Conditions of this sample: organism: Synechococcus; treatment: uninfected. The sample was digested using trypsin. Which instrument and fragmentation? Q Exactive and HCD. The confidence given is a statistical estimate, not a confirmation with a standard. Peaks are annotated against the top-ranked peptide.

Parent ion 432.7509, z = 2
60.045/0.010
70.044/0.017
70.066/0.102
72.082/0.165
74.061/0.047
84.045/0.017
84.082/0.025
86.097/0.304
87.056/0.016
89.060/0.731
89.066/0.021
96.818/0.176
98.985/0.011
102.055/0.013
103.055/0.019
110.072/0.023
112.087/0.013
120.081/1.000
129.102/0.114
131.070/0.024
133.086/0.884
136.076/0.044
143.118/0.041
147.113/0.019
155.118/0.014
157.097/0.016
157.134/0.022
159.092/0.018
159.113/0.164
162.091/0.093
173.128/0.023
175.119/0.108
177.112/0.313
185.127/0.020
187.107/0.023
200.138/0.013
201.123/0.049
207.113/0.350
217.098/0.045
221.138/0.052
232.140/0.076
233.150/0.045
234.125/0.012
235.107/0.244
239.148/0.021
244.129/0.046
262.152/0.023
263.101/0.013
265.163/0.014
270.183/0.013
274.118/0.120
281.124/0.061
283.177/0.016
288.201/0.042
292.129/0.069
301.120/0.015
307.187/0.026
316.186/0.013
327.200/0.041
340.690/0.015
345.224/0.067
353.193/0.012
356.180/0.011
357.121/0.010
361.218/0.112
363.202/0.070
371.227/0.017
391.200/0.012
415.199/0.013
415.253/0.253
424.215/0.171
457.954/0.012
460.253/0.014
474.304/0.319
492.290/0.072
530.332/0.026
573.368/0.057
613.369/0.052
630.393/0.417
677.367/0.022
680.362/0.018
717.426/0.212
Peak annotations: 175.119 [y1], 262.152 [y2], 361.218 [y3], 474.304 [y4], 573.368 [y5], 630.393 [y6], 717.426 [y7], 235.107 [b2], 292.129 [b3], 391.200 [b4], 613.369 [y6-NH3], 307.187 [y6-NH3++], 217.098 [b2-H2O], 274.118 [b3-H2O], 207.113 [a2], 363.202 [a4], 129.102 [internal GV-CO], 157.097 [internal GV], 159.113 [internal VS-CO], 187.107 [internal VS], 244.129 [internal SGV], 270.183 [internal GVL], 60.045 [imm S], 72.082 [imm V], 86.097 [imm L/I], 112.087 [imm R-NH3], 120.081 [imm F]
Plausible peptides:
#1 FSGVLVSR (0.99)
Formula: C39H65N11O11
Monoisotopic mass: 863.4865 Da
Error: +0.9 ppm
Intensity explained: 51%
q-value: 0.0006
Order not fixed by the main ion series: none